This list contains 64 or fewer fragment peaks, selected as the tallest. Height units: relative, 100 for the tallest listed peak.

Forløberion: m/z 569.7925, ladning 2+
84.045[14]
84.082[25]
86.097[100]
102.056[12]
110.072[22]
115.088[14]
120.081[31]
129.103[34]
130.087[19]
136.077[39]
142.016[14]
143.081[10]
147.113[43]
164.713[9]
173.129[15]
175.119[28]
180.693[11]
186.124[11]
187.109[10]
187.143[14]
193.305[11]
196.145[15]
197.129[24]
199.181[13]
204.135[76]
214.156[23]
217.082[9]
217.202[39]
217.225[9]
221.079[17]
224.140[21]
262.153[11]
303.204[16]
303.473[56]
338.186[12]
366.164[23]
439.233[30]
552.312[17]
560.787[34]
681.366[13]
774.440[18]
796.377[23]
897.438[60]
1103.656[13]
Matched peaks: imm L/I 86.097; y_7 897.438; imm Y 136.077; prec-H2O^2 560.787; y_3 439.233; y_1 175.119; y_6 796.377; a_2 214.156; b_2-H2O 224.140; y_4 552.312; imm E-H2O 84.045; y_5 681.366; imm E 102.056; y_2 338.186
Best candidate: QLTDELTYR (99%)
Mods: none
Formula: C49H79N13O18
Theoretical neutral mass: 1137.5666 Da
Intensity explained: 40%
Source protein: IP10160p (Dmel\CG7550, Q9VSD8)
Residues: 33-41
Stretches of unproven order: Q1-L2

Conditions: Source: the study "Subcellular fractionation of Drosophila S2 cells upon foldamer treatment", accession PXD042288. The sample originates from Drosophila melanogaster. Sample conditions: material: cultured cells; medium: Schneider's Drosophila medium; time: 48 h. Cleaved with trypsin. Mass spectrometer: Q Exactive HF. Fragmentation method: HCD.